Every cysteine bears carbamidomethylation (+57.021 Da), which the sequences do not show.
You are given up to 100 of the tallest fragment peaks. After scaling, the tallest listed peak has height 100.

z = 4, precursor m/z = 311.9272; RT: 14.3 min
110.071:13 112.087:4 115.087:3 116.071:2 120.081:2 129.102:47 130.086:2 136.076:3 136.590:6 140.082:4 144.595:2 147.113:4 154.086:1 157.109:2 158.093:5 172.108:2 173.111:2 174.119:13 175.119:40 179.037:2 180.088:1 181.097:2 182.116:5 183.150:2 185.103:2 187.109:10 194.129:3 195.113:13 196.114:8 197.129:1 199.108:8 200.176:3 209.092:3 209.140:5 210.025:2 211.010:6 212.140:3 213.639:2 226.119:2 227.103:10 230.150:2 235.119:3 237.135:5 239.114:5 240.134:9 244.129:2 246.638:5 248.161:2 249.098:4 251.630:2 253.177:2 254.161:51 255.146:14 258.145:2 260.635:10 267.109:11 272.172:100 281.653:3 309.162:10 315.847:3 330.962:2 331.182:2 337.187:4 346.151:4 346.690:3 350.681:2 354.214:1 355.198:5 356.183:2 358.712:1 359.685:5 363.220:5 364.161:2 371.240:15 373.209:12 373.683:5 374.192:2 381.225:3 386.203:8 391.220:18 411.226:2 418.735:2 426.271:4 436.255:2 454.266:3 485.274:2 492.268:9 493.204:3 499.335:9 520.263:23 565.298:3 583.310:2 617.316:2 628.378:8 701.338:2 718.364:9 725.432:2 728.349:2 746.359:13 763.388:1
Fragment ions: 175.119 -> y1 +R; 272.172 -> y2 +P; 136.590 -> y2++; 371.240 -> y3 +V; 499.335 -> y4 +K; 628.378 -> y5 +E; 725.432 -> y6 +P; 363.220 -> y6++; 331.182 -> y8+++ +HE; 254.161 -> b2 +RP; 391.220 -> b3 +H; 196.114 -> b3++; 520.263 -> b4 +E; 260.635 -> b4++; 617.316 -> b5 +P; 309.162 -> b5++; 746.359 -> b6 +E; 373.683 -> b6++; 157.109 -> y1-H2O; 158.093 -> y1-NH3; 255.146 -> y2-NH3; 354.214 -> y3-NH3; 418.735 -> y7-H2O++; 237.135 -> b2-NH3; 373.209 -> b3-H2O; 374.192 -> b3-NH3; 187.109 -> b3-H2O++; 251.630 -> b4-H2O++; 728.349 -> b6-H2O; 492.268 -> a4; 718.364 -> a6; 197.129 -> int VP; 199.108 -> int EP-CO; 209.092 -> int EP-H2O; 227.103 -> int EP; 230.150 -> int EK-CO; 235.119 -> int PH; 239.114 -> int HE-CO; 240.134 -> int EK-H2O; 249.098 -> int HE-H2O; 258.145 -> int EK; 267.109 -> int HE; 337.187 -> int PEK-H2O; 346.151 -> int PHE-H2O; 355.198 -> int PEK; 364.161 -> int PHE; 454.266 -> int PEKV; 493.204 -> int HEPE; 110.071 -> immonium H; 112.087 -> immonium R-NH3
Leading candidate: RPHEPEKVPR
Confidence: 99%
Other candidates: n/a
Mods: none
Formula: C54H89N19O15
Backbone bonds with an ion: 8 of 9
From protein: Actin-binding protein WASF1 (WASF1, Q92558)
Organism: Homo sapiens
Stretches of unproven order: R1-P2

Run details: Material from Homo sapiens was analysed. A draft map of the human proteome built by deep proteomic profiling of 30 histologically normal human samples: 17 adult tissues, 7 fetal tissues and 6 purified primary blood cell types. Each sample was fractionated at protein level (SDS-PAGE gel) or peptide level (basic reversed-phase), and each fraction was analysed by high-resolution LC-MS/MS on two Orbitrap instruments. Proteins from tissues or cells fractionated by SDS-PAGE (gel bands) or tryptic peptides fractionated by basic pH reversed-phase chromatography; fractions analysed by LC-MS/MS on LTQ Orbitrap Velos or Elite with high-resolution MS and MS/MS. Experimental condition: clinical group: histologically normal; time: adult; material: frontal cortex; extract: basic reversed-phase peptide fractionation; method: basic reversed-phase fractionation, LTQ Orbitrap Elite; fraction: 05. The experiment used HCD for fragmentation.